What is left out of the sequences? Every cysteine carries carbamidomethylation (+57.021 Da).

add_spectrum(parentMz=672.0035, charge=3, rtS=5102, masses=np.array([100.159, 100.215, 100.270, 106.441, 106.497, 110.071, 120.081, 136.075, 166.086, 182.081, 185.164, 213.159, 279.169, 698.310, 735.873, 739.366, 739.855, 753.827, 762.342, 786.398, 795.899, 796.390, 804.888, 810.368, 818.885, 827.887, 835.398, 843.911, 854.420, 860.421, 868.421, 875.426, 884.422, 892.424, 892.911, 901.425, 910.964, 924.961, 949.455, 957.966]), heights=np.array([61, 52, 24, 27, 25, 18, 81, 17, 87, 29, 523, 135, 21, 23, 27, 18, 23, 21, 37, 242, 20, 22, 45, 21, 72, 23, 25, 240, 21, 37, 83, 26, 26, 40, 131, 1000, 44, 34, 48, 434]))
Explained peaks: 166.09 y1 +F; 279.17 y2 +L; 735.87 y11++; 786.40 y12++ +T; 843.91 y13++ +D; 901.43 y14++ +D; 957.97 y15++ +L; 213.16 b2 +VL; 868.42 b14++; 924.96 b15++ +L; 835.40 y13-NH3++; 892.42 y14-H2O++; 892.91 y14-NH3++; 949.46 y15-NH3++; 185.16 a2; 110.07 imm H; 120.08 imm F
Leading candidate: VLDDTNHERERLEQLF 90%
Elemental formula: C86H136N26O30 | Monoisotopic mass: 2012.9916 Da | Precursor error: -1.4 ppm | Bonds covered: 7 of 15 | Order not fixed by the main ion series: N6-Q14

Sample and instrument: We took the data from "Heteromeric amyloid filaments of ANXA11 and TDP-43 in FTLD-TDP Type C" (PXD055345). Sampled organism(s): Homo sapiens. Experimental condition: material: prefrontal cortex, sarkosyl-insoluble filament extract; clinical group: FTLD-TDP type C; extract: sarkosyl-insoluble, chymotrypsin digest; fraction: 2. The peptides come from proteins digested with chymotrypsin. The peptide ions were fragmented by HCD; the mass spectrometer was Q Exactive Plus.